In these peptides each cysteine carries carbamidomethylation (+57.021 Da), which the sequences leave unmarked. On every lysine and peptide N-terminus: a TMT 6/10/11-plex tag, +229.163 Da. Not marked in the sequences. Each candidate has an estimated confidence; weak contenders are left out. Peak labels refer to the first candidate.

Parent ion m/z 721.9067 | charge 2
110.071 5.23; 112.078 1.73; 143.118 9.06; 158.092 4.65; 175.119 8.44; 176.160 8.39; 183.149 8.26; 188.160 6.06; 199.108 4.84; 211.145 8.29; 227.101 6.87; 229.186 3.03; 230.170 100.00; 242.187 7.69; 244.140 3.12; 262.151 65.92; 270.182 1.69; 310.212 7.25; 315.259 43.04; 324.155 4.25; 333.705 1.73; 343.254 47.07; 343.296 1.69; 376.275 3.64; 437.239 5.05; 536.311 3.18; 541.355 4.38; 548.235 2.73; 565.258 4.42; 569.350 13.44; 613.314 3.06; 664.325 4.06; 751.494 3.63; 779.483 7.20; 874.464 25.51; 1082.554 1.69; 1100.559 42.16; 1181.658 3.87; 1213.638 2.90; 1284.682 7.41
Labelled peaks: 175.119 y1, 262.151 y2, 565.258 y5, 664.325 y6, 874.464 y8, 1100.559 y10, 343.254 b1, 569.350 b3, 779.483 b5, 1181.658 b9, 158.092 y1-NH3, 244.140 y2-H2O, 548.235 y5-NH3, 324.155 y6-NH3++, 1082.554 y10-H2O, 315.259 a1, 541.355 a3, 751.494 a5, 183.149 internal PI-CO, 199.108 internal PE-CO, 211.145 internal PI, 227.101 internal PE, 310.212 internal PIV, 437.239 internal PEPI, 536.311 internal PEPIV, 230.170 cleaved tag
First choice: LPEPIVSTDSR
ID confidence: medium
Alternatives: IPEPLVSTDSR, very low
The I/L forms fit the peaks equally well.
Precursor neutral mass: 1441.799 Da

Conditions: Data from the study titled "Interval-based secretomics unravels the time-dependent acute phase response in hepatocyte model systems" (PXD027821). Source species: Homo sapiens. Sample conditions: material: secretome (cell culture supernatant). Digestion: trypsin. For these measurements the instrument was Q Exactive.